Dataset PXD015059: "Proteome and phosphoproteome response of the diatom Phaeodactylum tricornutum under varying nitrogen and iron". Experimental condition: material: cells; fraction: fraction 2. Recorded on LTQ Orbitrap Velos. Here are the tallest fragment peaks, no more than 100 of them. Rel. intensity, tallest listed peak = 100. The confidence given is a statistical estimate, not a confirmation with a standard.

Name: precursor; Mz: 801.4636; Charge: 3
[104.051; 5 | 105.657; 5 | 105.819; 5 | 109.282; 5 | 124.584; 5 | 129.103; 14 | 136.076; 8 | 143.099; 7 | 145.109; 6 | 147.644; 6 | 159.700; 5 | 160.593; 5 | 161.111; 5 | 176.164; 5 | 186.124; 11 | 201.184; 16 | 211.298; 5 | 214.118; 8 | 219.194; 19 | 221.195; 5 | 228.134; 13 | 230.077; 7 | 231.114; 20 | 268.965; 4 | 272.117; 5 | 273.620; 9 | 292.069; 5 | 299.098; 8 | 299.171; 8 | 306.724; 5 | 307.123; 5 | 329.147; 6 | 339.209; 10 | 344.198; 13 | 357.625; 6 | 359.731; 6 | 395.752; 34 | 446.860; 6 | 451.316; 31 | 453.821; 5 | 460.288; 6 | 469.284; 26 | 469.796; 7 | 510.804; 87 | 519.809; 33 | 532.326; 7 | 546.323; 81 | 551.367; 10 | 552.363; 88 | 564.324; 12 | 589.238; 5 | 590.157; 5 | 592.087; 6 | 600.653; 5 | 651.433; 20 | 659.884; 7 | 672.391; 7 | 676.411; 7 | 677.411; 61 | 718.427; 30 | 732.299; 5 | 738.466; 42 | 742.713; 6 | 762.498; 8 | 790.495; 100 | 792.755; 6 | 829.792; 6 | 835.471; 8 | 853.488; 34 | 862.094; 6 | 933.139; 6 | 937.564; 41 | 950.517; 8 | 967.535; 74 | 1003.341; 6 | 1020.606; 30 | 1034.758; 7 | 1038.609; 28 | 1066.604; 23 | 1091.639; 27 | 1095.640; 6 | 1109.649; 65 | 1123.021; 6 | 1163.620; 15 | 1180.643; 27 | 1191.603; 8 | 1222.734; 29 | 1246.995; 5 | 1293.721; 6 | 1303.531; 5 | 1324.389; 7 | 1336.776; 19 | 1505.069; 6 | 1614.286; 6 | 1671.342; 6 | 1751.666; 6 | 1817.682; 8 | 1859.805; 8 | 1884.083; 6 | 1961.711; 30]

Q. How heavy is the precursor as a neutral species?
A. It comes to 2401.369 Da, via (m/z − 1.00728) × 3.

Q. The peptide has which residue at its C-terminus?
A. K = lysine.

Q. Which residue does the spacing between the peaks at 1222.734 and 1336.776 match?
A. The separation is 114.042, consistent with asparagine (N) at residue mass 114.043.

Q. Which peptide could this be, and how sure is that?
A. [+304.2054]-TGTLLFTAINVNDSVTK[+304.2054] - 99%

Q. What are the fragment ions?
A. 790.495: b5 | 552.363: y2 | 546.323: b3-18 | 967.535: y6 | 1109.649: b8 | 677.411: b4 | 738.466: y4 | 937.564: b6 | 853.488: y5 | 451.316: y1 | 1020.606: b7-18 | 1222.734: b9 | 1038.609: b7 | 1180.643: y8 | 1091.639: b8-18 | 1066.604: y7 | 651.433: y3 | 1336.776: b10 | 1163.620: y8-17 | 228.134: int(IN) | 564.324: b3 | 186.124: int(NV-28) | 950.517: y6-17 | 299.171: int(AIN) | 214.118: int(NV) | 762.498: a5 | 835.471: y5-18 | 230.077: int(ND) | 1293.721: y9 | 329.147: int(VND)

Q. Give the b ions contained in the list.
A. b3, b4, b5, b6, b7, b8, b9 and b10.

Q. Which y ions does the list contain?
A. y1, y2, y3, y4, y5, y6, y7, y8 and y9.

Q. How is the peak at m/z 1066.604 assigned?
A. The identity of the m/z 1066.604 peak is y7: the last 7 residues (VNDSVTK), charge 1+.

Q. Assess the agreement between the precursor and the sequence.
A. Computed m/z 801.4632, giving +0.5 ppm error.